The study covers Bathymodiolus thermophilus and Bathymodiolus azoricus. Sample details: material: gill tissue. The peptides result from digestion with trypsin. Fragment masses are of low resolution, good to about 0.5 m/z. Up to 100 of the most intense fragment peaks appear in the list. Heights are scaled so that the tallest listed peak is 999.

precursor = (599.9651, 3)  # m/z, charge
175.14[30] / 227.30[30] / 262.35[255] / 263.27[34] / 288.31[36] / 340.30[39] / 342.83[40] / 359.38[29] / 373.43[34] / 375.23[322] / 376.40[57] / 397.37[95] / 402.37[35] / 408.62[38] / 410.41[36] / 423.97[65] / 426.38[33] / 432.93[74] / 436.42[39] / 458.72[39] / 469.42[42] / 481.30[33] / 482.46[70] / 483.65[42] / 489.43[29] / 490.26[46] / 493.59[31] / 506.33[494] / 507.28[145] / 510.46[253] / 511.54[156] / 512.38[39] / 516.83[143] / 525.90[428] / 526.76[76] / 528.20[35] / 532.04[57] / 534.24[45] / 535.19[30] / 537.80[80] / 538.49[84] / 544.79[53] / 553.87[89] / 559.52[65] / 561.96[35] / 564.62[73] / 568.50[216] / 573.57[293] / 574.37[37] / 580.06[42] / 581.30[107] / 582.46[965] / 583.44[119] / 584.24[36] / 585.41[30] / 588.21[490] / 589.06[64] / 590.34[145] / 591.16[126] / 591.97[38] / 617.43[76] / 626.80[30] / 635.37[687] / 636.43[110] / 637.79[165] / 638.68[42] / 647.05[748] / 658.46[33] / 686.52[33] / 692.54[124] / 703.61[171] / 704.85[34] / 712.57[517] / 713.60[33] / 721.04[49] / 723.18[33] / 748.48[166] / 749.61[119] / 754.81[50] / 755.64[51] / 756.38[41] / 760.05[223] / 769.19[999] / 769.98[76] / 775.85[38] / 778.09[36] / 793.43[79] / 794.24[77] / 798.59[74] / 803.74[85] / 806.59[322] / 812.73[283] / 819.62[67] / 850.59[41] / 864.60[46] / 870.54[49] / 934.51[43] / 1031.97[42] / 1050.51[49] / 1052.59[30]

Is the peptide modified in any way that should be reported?
No modifications to list.

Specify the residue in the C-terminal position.
R, arginine.

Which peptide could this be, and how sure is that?
GEPSHAITADALEMLSR
Confidence in the match: high
Not ruled out: nothing close

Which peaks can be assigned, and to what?
y(1) = 175.14 | y(2) = 262.35 | y(3) = 375.23 | y(3) isotope = 376.40 | b(8)++ = 397.37 | y(4) = 506.33 | y(4) isotope = 507.28 | b(11)-H2O++ = 516.83 | b(11)++ = 525.90 | y(10)++ = 553.87 | b(12)-H2O++ = 573.57 | y(16)+++ = 581.30 | b(12)++ = 582.46 | y(5) = 635.37 | y(5) isotope = 636.43 | b(13)++ = 647.05 | b(7) = 692.54 | b(14)-H2O++ = 703.61 | b(14)++ = 712.57 | y(6) = 748.48 | b(15)-H2O++ = 760.05 | b(15)++ = 769.19 | b(8) = 793.43 | y(15)++ = 806.59 | b(16)++ = 812.73 | y(8) = 934.51 | b(11) = 1050.51

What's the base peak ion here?
For m/z 769.19, the assignment is b(15)++: the first 15 residues (GEPSHAITADALEML), charge 2+.